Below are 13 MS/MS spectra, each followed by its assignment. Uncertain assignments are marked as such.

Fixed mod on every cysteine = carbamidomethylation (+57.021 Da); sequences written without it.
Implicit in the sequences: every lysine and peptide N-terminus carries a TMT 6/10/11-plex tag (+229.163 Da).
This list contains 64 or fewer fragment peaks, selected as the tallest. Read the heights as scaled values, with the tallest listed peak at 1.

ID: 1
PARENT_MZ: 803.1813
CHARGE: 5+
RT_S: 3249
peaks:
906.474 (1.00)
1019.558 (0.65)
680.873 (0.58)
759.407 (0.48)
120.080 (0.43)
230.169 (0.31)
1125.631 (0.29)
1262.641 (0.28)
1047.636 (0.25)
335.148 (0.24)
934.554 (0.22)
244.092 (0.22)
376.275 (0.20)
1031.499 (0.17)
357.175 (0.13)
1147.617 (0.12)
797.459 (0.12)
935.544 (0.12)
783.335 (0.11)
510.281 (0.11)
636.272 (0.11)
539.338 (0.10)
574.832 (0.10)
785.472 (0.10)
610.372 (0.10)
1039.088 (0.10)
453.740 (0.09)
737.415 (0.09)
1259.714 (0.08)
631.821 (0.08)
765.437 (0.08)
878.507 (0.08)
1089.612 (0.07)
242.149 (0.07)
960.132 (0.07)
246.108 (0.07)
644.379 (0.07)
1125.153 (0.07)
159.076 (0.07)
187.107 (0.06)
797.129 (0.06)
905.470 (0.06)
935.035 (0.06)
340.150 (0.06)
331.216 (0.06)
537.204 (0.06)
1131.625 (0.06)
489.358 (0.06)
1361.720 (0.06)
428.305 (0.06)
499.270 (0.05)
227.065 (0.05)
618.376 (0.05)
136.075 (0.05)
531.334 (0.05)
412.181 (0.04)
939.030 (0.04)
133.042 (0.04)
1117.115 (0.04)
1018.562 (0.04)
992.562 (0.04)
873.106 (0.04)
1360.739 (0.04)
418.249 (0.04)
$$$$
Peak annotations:
- y2 +CR, 335.148
- y4 +SD, 537.204
- y5 +V, 636.272
- y6 +F, 783.335
- b3 +GPD, 499.270
- b18³⁺, 960.132
- b20³⁺ +VD, 1031.499
- F immonium, 120.080
- C(cam) immonium, 133.042
- whole tag, 230.169
First choice: GPDTLCFDKDEFMKEDFDVDHFVSDCR (toss-up, 40%) or other (toss-up, 60%)

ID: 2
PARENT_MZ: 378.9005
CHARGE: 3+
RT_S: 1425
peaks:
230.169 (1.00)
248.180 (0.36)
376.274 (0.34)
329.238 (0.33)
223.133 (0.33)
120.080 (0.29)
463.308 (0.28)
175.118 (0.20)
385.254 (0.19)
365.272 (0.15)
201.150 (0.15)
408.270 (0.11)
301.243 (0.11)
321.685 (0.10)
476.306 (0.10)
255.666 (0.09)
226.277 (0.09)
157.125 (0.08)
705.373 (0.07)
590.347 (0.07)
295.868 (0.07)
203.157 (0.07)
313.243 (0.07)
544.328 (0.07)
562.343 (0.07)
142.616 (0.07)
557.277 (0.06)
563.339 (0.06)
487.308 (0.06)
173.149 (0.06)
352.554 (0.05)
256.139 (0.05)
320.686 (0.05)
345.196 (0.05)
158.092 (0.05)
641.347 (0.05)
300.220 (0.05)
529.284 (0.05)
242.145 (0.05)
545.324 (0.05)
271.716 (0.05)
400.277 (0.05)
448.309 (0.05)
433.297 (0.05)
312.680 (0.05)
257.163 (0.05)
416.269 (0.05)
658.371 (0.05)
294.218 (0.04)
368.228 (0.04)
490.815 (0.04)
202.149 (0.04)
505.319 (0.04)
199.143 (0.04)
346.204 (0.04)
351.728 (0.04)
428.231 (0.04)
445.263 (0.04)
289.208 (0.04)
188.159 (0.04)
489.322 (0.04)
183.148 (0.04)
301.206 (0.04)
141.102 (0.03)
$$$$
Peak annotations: -
First choice: unknown

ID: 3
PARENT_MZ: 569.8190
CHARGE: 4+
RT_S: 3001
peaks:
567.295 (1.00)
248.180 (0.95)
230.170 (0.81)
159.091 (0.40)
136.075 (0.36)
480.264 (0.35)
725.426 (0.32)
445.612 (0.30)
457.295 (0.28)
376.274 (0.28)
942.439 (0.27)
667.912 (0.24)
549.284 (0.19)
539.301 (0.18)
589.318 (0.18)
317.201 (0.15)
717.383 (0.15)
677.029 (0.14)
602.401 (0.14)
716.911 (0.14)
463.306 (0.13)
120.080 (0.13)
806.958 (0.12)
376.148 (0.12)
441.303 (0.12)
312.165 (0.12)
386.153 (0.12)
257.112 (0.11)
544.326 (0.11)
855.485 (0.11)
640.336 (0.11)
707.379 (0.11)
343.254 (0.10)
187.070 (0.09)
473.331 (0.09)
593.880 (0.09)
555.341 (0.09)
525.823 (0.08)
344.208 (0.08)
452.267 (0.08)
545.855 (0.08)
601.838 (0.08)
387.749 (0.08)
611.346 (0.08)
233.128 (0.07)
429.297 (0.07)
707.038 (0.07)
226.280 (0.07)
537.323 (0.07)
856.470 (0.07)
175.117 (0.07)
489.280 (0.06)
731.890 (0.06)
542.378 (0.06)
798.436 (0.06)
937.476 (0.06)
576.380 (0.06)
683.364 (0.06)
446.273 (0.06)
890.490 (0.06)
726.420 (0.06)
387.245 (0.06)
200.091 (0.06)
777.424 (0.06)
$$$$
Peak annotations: -
First choice: no reliable match

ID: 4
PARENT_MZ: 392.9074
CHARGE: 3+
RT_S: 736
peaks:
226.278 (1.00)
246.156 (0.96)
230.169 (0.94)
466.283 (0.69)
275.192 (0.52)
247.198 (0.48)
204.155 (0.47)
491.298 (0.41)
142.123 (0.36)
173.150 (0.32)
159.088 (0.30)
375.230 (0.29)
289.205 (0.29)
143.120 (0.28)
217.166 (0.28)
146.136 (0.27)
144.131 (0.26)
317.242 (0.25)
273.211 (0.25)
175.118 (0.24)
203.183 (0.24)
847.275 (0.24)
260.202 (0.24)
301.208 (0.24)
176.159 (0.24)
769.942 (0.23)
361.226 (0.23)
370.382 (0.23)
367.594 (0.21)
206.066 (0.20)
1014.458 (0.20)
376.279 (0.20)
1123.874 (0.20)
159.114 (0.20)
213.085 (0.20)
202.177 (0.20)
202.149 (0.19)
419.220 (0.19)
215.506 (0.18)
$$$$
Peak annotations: -
First choice: none found

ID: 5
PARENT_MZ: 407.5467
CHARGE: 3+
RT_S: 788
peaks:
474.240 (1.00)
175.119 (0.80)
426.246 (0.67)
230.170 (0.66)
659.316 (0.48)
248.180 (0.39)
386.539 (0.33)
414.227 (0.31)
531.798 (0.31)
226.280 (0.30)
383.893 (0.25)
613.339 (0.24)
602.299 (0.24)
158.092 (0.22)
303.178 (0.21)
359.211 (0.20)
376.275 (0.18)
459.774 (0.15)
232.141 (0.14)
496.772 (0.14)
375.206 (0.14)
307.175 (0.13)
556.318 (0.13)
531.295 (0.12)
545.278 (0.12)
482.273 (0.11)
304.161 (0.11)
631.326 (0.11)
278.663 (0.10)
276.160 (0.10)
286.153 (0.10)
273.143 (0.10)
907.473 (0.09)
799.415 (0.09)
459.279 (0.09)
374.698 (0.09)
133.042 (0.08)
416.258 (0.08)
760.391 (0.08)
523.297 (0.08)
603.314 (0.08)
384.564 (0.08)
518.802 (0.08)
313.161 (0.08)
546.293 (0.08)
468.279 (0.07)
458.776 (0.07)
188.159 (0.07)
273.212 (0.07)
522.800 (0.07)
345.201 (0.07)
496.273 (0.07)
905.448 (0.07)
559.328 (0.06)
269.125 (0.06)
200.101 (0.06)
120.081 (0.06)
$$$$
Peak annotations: -
First choice: unassigned

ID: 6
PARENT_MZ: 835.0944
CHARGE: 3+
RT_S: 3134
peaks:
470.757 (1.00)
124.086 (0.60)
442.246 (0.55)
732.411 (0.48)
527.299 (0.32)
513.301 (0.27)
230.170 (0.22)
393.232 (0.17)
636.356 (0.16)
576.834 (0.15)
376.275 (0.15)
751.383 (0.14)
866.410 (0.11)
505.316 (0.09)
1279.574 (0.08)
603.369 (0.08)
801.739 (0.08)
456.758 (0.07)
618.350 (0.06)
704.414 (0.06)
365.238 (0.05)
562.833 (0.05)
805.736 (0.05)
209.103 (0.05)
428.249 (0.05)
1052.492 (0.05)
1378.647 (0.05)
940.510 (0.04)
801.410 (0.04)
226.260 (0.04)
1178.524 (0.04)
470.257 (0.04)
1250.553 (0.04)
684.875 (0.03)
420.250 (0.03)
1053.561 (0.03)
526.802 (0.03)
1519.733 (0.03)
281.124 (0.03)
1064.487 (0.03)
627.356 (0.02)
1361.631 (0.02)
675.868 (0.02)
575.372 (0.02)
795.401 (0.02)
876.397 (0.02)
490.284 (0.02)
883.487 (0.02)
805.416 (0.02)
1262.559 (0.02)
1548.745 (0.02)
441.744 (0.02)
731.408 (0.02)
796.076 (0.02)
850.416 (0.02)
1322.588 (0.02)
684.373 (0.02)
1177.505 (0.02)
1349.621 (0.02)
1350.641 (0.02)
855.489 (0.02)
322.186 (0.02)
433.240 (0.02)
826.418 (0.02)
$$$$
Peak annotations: -
First choice: not identified

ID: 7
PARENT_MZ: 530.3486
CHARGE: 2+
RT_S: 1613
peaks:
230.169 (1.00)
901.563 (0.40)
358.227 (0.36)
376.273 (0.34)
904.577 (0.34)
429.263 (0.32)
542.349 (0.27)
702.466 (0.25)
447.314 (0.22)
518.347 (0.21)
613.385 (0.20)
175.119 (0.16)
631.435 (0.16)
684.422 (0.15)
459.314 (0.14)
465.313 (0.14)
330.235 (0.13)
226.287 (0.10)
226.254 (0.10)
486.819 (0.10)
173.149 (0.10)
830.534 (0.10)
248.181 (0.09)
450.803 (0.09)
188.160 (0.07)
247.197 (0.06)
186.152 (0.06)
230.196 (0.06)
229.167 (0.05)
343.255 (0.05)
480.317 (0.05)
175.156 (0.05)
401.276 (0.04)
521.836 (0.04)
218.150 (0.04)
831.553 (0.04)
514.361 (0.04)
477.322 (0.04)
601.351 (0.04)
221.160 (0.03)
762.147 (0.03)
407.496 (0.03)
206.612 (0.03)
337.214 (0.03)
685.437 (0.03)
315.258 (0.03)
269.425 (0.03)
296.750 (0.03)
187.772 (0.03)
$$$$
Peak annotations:
- y1 +K, 376.273
- y2 +A, 447.314
- y3 +A, 518.347
- y4 +L, 631.435
- b3 +AAG, 429.263
- b4 +L, 542.349
- b5 +A, 613.385
- b6 +A, 684.422
- a3, 401.276
- precursor-NH3²⁺, 521.836
- whole tag, 230.169
First choice: AAGLAAK (long shot, 35%) or AGALAAK (long shot, 10%) or other (toss-up, 55%)
These differ by one swap of neighbours.

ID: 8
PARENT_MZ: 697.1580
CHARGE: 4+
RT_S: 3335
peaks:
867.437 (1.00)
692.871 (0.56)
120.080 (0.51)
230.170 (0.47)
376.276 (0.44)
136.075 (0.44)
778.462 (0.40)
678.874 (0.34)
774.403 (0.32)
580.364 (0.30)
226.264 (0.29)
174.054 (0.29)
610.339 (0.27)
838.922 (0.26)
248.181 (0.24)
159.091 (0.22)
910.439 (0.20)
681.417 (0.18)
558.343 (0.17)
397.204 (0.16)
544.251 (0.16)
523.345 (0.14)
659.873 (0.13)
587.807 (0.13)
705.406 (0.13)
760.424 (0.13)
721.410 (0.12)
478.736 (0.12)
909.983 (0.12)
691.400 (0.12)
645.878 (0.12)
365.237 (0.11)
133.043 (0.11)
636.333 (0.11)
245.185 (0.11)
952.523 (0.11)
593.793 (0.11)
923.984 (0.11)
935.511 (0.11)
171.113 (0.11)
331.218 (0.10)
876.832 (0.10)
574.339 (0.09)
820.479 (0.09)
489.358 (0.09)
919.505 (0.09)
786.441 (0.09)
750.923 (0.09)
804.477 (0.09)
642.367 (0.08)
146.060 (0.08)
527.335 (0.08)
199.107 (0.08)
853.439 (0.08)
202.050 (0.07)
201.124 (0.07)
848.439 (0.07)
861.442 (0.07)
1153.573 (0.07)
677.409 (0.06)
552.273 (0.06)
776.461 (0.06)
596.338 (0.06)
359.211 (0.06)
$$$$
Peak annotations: -
First choice: unassigned

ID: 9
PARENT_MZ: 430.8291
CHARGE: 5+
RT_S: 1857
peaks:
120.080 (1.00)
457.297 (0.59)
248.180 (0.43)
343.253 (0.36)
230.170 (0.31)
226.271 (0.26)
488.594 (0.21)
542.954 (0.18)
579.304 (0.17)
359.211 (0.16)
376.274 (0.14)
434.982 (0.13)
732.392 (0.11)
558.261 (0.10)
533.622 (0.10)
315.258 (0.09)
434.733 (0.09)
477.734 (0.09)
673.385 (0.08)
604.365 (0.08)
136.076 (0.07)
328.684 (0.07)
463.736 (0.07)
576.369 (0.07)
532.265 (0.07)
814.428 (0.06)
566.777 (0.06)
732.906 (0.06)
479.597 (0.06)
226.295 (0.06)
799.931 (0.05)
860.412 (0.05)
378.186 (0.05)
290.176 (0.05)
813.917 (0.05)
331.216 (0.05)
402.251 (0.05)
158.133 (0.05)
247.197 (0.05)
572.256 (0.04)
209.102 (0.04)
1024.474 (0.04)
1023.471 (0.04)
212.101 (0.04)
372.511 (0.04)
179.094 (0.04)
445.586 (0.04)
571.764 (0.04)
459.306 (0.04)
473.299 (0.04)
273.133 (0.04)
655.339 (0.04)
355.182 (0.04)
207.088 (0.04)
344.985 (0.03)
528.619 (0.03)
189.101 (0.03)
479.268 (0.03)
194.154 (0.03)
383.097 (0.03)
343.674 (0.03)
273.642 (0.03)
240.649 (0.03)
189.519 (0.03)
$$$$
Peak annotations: -
First choice: no peptide assigned

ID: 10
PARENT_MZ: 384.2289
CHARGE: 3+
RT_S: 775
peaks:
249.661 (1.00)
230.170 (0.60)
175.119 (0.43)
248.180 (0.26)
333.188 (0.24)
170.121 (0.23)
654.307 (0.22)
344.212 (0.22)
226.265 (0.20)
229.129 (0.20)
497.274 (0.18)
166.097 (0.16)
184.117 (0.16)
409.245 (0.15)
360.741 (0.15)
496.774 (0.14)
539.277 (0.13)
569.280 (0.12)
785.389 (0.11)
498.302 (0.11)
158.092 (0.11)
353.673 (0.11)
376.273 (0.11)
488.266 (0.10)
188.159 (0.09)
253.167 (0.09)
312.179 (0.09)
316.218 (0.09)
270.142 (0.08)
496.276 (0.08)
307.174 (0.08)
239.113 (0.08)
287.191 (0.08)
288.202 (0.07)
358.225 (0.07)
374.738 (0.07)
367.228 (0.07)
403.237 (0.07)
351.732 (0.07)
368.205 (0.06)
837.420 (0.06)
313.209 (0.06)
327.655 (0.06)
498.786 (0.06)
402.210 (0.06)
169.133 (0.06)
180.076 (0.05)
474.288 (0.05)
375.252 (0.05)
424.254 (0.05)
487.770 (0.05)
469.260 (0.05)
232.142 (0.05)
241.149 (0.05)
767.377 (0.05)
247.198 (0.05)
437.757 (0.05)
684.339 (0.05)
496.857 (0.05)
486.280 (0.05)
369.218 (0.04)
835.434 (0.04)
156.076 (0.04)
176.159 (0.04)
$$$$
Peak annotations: -
First choice: no peptide assigned

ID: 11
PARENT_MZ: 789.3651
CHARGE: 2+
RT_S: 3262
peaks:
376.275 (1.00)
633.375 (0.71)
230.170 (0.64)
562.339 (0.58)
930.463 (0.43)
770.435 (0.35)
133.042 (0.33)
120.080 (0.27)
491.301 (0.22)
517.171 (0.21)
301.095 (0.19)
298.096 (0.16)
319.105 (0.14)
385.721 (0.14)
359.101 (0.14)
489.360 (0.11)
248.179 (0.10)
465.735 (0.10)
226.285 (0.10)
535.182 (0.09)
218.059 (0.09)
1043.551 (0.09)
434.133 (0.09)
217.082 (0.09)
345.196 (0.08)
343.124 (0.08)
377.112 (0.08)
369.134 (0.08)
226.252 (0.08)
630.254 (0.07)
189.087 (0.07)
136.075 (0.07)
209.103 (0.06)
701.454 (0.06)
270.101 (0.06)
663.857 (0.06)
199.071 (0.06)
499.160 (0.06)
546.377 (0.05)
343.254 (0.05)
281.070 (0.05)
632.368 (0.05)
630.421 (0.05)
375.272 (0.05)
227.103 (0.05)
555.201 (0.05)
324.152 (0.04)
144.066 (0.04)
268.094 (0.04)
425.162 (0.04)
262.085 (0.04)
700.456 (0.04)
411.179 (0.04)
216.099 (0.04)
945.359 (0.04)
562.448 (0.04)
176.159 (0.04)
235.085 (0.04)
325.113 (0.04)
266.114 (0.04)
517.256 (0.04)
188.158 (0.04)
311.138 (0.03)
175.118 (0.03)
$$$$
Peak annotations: -
First choice: unknown

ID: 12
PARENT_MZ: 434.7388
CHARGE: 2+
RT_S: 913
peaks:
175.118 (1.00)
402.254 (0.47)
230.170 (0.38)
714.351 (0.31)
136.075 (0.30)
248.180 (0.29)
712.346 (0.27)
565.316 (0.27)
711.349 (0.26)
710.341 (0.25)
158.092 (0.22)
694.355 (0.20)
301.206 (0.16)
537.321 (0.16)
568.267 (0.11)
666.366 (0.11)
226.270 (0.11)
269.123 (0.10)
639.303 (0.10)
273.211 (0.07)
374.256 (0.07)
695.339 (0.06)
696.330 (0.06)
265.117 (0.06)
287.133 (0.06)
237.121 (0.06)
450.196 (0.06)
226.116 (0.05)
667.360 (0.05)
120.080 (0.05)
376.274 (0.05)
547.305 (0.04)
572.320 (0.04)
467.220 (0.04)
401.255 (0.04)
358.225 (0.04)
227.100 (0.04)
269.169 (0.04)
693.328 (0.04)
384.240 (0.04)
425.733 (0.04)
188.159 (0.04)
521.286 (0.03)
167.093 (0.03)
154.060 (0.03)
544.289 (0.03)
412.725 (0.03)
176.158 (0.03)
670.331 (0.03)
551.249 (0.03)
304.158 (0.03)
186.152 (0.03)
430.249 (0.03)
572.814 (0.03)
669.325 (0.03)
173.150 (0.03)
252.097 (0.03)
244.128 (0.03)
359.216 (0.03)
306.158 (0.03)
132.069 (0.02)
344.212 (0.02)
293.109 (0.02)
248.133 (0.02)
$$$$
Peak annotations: -
First choice: no reliable match

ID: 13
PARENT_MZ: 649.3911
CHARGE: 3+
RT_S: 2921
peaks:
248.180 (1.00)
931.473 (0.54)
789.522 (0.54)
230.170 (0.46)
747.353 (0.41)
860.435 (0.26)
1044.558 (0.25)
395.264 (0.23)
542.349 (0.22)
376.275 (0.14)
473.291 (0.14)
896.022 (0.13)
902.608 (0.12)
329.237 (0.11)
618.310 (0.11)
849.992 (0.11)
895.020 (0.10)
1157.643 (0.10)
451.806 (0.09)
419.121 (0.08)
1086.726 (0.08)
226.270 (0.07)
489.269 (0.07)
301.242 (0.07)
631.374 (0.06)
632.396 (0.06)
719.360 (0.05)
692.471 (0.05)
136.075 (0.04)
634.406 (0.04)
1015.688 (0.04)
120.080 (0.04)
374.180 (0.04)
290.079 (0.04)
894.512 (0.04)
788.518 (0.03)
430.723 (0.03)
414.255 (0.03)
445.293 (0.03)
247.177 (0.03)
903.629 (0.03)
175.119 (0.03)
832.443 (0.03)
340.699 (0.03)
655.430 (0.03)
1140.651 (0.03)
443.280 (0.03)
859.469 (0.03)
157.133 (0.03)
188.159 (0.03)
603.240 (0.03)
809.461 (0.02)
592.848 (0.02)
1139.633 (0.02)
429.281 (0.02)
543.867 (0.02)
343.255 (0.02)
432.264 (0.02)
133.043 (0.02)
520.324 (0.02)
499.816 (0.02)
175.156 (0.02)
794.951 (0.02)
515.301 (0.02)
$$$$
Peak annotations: -
First choice: not identified

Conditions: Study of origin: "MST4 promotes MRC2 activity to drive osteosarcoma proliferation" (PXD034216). Organism: Homo sapiens. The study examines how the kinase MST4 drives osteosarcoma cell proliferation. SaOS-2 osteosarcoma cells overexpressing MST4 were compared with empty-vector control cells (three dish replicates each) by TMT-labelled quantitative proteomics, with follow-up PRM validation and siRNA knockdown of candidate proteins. Cell pellets lysed in SDT buffer, FASP trypsin digestion, TMT 6-plex labelling, high-pH reverse-phase fractionation, nanoLC C18 separation, Orbitrap data-dependent top10 HCD acquisition in positive mode. Sample conditions: strain: SaOS-2; material: osteosarcoma cells; tmt mix: MST4 overexpression and empty vector control, three replicates each. The enzyme used for digestion was trypsin. Mass spectrometer: Orbitrap Fusion. Fragmentation method: HCD.